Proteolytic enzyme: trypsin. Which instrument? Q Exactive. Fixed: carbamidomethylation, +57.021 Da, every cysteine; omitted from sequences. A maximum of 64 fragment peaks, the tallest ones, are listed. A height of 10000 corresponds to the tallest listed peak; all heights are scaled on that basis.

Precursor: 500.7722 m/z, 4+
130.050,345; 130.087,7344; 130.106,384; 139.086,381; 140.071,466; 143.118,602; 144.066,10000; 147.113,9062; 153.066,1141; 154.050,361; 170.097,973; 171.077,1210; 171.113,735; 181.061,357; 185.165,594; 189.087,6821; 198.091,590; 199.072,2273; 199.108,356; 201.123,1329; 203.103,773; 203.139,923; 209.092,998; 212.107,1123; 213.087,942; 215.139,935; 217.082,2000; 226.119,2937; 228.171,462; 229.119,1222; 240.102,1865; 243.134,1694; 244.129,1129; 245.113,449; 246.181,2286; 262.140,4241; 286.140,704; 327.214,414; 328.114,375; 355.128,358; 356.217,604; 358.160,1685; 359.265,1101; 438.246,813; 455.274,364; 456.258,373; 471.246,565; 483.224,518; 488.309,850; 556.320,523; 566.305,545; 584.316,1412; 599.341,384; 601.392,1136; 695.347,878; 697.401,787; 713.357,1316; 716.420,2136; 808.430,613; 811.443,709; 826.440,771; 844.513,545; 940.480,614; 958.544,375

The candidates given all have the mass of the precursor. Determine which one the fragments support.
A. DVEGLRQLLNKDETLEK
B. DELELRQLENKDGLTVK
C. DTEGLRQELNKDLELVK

Result: C, DTEGLRQELNKDLELVK.

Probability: 99%
What each peak is: 130.087 (y1-NH3) | 147.113 (y1) | 189.087 (a2) | 199.072 (b2-H2O) | 217.082 (b2) | 228.171 (y2-H2O) | 246.181 (y2) | 327.214 (internal GLR) | 328.114 (b3-H2O) | 356.217 (internal LEL) | 358.160 (internal DLE) | 359.265 (y3) | 455.274 (internal GLRQ) | 456.258 (internal EGLR) | 471.246 (internal DLEL) | 488.309 (y4) | 601.392 (y5) | 716.420 (y6) | 844.513 (y7)